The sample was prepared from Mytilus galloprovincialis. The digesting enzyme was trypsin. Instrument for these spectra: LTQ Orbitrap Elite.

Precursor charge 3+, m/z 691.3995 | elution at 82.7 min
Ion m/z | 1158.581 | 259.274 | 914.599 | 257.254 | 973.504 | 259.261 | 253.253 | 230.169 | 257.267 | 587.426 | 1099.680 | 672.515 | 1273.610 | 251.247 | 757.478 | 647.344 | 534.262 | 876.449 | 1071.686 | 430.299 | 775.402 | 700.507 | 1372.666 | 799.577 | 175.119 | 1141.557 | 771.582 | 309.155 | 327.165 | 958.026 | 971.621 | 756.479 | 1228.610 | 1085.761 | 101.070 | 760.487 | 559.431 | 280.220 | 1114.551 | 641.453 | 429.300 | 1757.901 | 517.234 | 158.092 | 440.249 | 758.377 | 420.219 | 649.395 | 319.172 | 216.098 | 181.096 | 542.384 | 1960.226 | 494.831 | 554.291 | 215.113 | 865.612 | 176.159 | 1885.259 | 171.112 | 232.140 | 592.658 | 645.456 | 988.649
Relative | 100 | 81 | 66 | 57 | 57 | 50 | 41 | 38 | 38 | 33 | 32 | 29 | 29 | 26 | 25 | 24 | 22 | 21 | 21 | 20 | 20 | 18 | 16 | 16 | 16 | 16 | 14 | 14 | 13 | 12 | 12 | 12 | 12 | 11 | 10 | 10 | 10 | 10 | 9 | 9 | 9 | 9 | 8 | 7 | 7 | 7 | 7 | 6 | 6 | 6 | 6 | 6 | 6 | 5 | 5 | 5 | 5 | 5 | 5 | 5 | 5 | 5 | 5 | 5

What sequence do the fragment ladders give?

Given a precursor m/z of 691.3995 and a charge of 3+, the neutral mass equals 2071.177 Da.

In the y series, reading runs from the C-terminus and begins at water plus a proton (19.018):
y1 175.119: +156.101 = R
y2 232.140: +57.021 = G
y3 319.172: +87.032 = S
y4 420.219: +101.047 = T
y5 534.262: +114.043 = N
y6 647.344: +113.082 = L/I
y7 775.402: +128.058 = Q
y8 876.449: +101.047 = T
y9 973.504: +97.055 = P
y11 1158.581: +185.077 = a gap, perhaps A + N, or G + Q
y12 1273.610: +115.029 = a mass that would fit D
y13 1372.666: +99.056 = V
Final y -> MH+: 699.52 = a gap, perhaps K(+229.16) + L/I, after taking off the terminal +229.16

b ladder (N-terminus first), start = proton (1.007):
b1 587.426: +586.419 = K(+229.16) with the terminal +229.16
b2 700.507: +113.081 = L/I
b3 799.577: +99.070 = V
b4 914.599: +115.022 = a mass that would fit D
b5 971.621: +57.022 = G
b6 1099.680: +128.059 = Q

These singly charged ions give only part of the sequence: (tmt)-K(tmt)LV<115.022>GQPTQLNTSGR. L stands for leucine or isoleucine, which have the same mass.

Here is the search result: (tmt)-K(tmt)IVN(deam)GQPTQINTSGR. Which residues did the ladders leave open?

N(deam) weighs 115.027, for the gap of 115.022.
Calculated mass 2071.179 Da; observed 2071.177 Da.

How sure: very high, 99%
Labelled peaks:
m/z 101.07: immonium Q
m/z 158.09: y1-NH3
m/z 175.12: y1
m/z 215.11: y2-NH3
m/z 216.10: int. NT
m/z 230.17: cleaved tag
m/z 232.14: y2
m/z 309.16: int. QPT-H2O
m/z 319.17: y3
m/z 327.17: int. QPT
m/z 420.22: y4
m/z 440.25: int. PTQI
m/z 517.23: y5-NH3
m/z 534.26: y5
m/z 554.29: int. PTQIN
m/z 559.43: a1
m/z 587.43: b1
m/z 647.34: y6
m/z 649.40: b8++
m/z 672.52: a2
m/z 700.51: b2
m/z 758.38: y7-NH3
m/z 771.58: a3
m/z 775.40: y7
m/z 799.58: b3
m/z 876.45: y8
m/z 914.60: b4
m/z 971.62: b5
m/z 973.50: y9
m/z 1071.69: a6
m/z 1099.68: b6
m/z 1141.56: y11-NH3
m/z 1158.58: y11
m/z 1273.61: y12
m/z 1372.67: y13